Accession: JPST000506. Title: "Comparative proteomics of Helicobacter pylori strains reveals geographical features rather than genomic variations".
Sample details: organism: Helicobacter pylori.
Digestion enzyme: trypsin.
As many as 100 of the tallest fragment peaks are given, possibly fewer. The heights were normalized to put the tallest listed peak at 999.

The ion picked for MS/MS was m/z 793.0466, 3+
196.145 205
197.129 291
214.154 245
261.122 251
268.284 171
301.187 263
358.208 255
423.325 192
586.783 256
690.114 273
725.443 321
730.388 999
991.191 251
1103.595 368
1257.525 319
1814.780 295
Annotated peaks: 214.154: a2 | 261.122: int PY | 301.187: y3 | 358.208: y4 | 730.388: y7 | 1103.595: y10 | 1257.525: b11-NH3
Likeliest peptide: QLGGM[+15.9949]LNHYDEPYLPQFGPGK - 0.60
Precursor neutral mass: 2376.118 Da